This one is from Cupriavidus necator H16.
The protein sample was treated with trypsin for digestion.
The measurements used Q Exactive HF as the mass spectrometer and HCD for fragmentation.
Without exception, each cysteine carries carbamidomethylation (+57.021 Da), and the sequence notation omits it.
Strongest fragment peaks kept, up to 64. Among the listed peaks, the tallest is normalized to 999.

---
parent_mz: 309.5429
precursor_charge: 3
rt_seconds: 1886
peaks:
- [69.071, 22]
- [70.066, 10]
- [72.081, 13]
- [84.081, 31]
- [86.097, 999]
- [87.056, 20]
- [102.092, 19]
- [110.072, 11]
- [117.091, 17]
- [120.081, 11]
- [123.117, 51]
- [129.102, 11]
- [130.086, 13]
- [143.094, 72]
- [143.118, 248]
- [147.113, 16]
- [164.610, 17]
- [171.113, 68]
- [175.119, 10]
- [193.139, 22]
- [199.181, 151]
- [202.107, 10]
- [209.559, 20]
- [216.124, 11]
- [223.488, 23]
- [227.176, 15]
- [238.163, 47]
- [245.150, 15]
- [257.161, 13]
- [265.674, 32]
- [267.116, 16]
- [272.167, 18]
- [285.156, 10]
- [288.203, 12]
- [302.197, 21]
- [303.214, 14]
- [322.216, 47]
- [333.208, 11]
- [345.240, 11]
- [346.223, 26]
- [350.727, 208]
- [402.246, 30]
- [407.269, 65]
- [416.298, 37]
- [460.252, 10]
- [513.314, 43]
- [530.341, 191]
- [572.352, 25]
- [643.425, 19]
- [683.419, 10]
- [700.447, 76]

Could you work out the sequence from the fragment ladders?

A neutral mass of 925.607 Da follows from the precursor at m/z 309.5429 with charge 3+.

y series, reading in from the C-terminus, initial value water plus a proton (19.018):
y1 147.113: +128.095 = K
y2 303.214: +156.101 = R
y3 416.298: +113.084 = L/I
y4 530.341: +114.043 = N
y5 643.425: +113.084 = L/I
y6 700.447: +57.022 = G
From the final y ion to the full peptide (MH+): 226.17 = perhaps L/I + L/I

These singly charged ions give only part of the sequence: (226.17 Da)GLNLRK. Mass does not tell L from I, so L stands for either.

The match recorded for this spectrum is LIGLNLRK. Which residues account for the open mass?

226.17: LI, 226.168 by calculation
Total: 925.607 Da calculated, 925.607 Da from the precursor.

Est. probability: 99%
Ion assignments: K-NH3 immonium (84.08); L/I immonium (86.10); N immonium (87.06); y1-H2O (129.10); y1-NH3 (130.09); internal IG-CO (143.12); y1 (147.11); internal IG (171.11); a2 (199.18); b2 (227.18); y4-NH3++ (257.16); y4++ (265.67); internal GLN (285.16); y2 (303.21); y5++ (322.22); y6++ (350.73); y7++ (407.27); y3 (416.30); y4-NH3 (513.31); y4 (530.34); y5 (643.43); y6-NH3 (683.42); y6 (700.45)